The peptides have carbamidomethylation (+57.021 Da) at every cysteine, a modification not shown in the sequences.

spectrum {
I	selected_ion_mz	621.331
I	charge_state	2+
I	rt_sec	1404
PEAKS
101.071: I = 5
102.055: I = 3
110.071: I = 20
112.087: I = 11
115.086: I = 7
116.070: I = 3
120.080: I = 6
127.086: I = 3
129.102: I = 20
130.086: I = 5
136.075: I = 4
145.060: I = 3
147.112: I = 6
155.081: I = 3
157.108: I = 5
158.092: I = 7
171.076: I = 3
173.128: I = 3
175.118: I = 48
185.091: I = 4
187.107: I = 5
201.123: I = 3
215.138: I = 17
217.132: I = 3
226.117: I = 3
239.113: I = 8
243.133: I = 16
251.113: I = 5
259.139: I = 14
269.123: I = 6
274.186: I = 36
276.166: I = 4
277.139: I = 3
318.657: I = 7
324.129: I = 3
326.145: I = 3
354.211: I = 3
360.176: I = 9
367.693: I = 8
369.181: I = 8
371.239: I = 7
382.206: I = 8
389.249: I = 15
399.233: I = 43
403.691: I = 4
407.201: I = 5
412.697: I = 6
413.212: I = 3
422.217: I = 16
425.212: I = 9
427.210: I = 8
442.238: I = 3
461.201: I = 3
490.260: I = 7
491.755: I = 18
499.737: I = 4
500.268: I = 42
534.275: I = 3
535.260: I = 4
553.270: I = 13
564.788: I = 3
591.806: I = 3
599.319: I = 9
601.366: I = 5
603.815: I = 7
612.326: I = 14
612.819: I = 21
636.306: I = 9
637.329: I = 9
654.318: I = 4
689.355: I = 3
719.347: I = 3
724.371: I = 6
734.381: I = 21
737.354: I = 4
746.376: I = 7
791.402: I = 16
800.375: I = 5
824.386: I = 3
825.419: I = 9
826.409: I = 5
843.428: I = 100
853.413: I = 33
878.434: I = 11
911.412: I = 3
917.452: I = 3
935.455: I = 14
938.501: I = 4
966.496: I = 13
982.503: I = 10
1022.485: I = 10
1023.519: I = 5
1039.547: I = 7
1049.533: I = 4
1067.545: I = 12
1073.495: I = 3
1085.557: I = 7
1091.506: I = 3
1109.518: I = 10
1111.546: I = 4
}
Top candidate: LERPGGNEITR (99%)
Modifications: none | Chemical formula: C51H88N18O18 | Intensity explained: 57% | Bond coverage: 9 of 10 | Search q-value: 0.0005 | Species: Homo sapiens | Precursor neutral mass: 1240.647 Da | Cleavage: one end was not made by the enzyme | Residues the ladder does not order: G6-N7
Fragment annotation: imm. E 102.055; imm. R-NH3 112.087; int PG-CO 127.086; int PG 155.081; y1-H2O 157.108; y1-NH3 158.092; y1 175.118; a2 215.138; b2 243.133; y2-NH3 259.139; y2 276.166; int PGGN 326.145; a3 371.239; b3-NH3 382.206; y3 389.249; b3 399.233; y8-H2O 2+ 413.212; y8 2+ 422.217; b8 2+ 427.210; y9-NH3 2+ 491.755; y9 2+ 500.268; b10 2+ 534.275; y10 2+ 564.788; precursor-H2O 2+ 612.326; precursor-NH3 2+ 612.819; y6 689.355; b7 724.371; y7 746.376; y8-H2O 825.419; y8-NH3 826.409; y8 843.428; b8 853.413; a9 938.501; b9 966.496; y9-NH3 982.503; a10 1039.547; b10-H2O 1049.533; b10 1067.545; y10-NH3 1111.546

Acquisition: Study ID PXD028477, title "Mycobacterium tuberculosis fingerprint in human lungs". The study's record names Homo sapiens and Mycobacterium tuberculosis H37Rv. Sample details: material: exhaled breath condensate; extract: total protein, trypsin digest. The proteins were cleaved with trypsin. Run on Q Exactive HF-X.